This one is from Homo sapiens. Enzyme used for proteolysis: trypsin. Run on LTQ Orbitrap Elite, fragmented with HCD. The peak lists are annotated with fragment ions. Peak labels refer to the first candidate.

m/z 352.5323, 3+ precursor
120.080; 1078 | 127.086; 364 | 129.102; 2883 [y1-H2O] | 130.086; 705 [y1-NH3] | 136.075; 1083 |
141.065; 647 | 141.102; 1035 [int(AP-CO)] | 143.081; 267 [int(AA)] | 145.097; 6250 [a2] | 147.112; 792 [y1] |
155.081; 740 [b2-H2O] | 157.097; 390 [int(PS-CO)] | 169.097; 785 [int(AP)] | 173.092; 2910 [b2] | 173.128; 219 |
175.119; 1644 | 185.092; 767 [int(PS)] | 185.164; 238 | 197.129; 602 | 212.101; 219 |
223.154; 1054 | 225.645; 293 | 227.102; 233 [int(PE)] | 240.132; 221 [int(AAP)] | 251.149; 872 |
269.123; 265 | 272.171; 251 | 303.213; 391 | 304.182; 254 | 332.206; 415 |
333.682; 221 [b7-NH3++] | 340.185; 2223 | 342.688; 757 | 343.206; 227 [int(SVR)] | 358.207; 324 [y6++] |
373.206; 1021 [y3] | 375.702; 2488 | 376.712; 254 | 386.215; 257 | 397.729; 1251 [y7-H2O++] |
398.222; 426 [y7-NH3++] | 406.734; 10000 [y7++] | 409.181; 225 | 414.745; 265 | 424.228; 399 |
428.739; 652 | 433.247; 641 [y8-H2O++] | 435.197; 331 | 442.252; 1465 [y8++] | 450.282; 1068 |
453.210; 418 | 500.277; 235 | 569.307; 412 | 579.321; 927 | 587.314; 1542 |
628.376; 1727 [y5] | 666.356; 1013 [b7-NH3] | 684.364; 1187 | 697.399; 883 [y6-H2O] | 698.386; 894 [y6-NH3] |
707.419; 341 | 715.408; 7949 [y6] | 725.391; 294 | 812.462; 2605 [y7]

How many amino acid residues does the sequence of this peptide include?
Residues: 10.

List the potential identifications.
TAAPSVRPEK (very high)

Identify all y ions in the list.
y1, y3, y5, y6, y7 and y8.

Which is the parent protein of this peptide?
Ribosome biogenesis protein BOP1 (BOP1, Q14137), residues 10 to 19.

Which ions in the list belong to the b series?
b2.